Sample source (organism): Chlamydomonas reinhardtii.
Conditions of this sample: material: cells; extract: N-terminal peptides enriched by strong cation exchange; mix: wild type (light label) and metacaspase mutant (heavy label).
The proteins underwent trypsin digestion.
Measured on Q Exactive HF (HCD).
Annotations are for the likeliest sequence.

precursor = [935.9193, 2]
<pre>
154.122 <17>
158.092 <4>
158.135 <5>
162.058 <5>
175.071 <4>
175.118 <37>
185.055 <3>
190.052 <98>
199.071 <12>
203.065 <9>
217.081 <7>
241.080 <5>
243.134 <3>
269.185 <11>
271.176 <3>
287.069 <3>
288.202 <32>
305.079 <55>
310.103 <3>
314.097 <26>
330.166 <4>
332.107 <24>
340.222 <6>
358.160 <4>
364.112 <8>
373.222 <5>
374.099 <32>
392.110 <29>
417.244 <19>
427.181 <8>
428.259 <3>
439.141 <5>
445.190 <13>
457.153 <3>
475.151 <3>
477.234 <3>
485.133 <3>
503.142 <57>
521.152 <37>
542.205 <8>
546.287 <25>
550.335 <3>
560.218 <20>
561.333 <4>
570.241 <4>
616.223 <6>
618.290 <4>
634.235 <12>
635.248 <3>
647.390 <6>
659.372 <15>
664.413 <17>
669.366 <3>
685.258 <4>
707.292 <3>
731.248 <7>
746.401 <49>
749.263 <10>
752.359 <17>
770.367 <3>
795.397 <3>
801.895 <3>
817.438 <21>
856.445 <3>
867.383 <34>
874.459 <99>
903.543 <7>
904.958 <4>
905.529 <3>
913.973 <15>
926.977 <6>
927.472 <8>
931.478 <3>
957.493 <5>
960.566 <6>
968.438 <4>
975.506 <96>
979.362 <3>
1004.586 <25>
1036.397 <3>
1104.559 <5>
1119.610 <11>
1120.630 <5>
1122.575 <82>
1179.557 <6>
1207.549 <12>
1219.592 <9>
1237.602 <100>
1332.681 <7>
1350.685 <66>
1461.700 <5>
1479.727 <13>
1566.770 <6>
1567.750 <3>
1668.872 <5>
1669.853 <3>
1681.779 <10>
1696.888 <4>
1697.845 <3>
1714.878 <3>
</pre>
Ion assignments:
m/z 1237.602: y11
m/z 874.459: y8
m/z 190.052: b1
m/z 975.506: y9
m/z 1122.575: y10
m/z 1350.685: y12
m/z 503.142: b4-H2O
m/z 305.079: b2
m/z 746.401: y6
m/z 521.152: b4
m/z 175.118: y1
m/z 374.099: b3-H2O
m/z 288.202: y2
m/z 392.110: b3
m/z 314.097: DSE-H2O internal
m/z 546.287: y4
m/z 332.107: DSE internal
m/z 817.438: y7
m/z 417.244: y3
m/z 659.372: y5
m/z 1479.727: y13
m/z 445.190: DSEL internal
m/z 634.235: b5
m/z 199.071: SE-H2O internal
m/z 749.263: b6
m/z 1681.779: y15
m/z 1219.592: y11-H2O
m/z 203.065: DS internal
m/z 364.112: a3
m/z 1332.681: y12-H2O
m/z 731.248: b6-H2O
m/z 217.081: SE internal
m/z 616.223: b5-H2O
m/z 1566.770: y14
m/z 1104.559: y10-H2O
m/z 957.493: y9-H2O
m/z 162.058: a1
m/z 241.080: b2-CH4SO
m/z 158.092: y1-NH3
m/z 330.166: SEL internal
m/z 175.071: DS-CO internal
m/z 570.241: b5-CH4SO
m/z 358.160: ELD internal
m/z 185.055: DS-H2O internal
m/z 1036.397: b9-H2O
m/z 287.069: b2-H2O
m/z 856.445: y8-H2O
m/z 243.134: EL internal
m/z 457.153: b4-CH4SO
m/z 477.234: LDFT internal
m/z 979.362: b8-H2O
m/z 271.176: y2-NH3
Leading candidate: (+42.01)-M(+15.99)DSELDFTGASIEELR
Conf.: 0.99
Precursor mass error: -3.3 ppm; Share of listed intensity explained: 78%; Backbone bonds with an ion: 15 of 15; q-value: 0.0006; Source protein: pantothenate kinase (CHLRE_13g591400v5, A0A2K3D138); Protein positions: 1-16; Taxon: Chlamydomonas reinhardtii; Observed mass: 1869.824 Da